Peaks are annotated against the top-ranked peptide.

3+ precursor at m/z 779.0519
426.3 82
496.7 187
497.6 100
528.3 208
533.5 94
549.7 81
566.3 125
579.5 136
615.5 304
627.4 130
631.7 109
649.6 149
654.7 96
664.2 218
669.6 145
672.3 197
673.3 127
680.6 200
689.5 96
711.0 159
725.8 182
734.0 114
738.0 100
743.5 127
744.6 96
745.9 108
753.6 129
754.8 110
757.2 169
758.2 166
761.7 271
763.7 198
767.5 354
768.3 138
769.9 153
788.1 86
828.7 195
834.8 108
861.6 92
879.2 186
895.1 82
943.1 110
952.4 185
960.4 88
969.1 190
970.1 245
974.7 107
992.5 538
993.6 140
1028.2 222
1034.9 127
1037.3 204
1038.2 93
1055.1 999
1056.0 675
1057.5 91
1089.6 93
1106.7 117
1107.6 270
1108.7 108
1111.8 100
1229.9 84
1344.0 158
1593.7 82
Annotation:
579.5	y(5)
680.6	y(6) +T
992.5	y(9) +PTN
1106.7	y(10) +N
627.4	y(11)^2 +M[+15.9949]
969.1	y(18)^2
1055.1	y(20)^2 +GD
1111.8	y(21)^2 +I
669.6	b(7)
1229.9	b(12)
615.5	b(12)^2
1344.0	b(13) +N
828.7	b(16)^2 +PTN
879.2	b(17)^2 +T
974.7	y(9)-18
1089.6	y(10)-17
767.5	b(8)-17 or y(14)-18^2
993.6	y(9)+i
Possible sequences:
- LIGDAAKN[+0.9840]QVAM[+15.9949]NPTNTVFDAK (0.50)
- LIGDAAKNQ[+0.9840]VAM[+15.9949]NPTNTVFDAK (0.30)
Protein match: Heat shock cognate 71 kDa protein (HSPA8, P11142); Protein positions: 50-71; Protein's organism: Homo sapiens; Measured neutral mass: 2334.134 Da

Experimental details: Organism(s): Homo sapiens. Protein digestion was performed with trypsin. The peptide ions were fragmented by CID; the mass spectrometer was LTQ Orbitrap Velos. Low-resolution MS/MS; allow 0.5 m/z on fragment masses.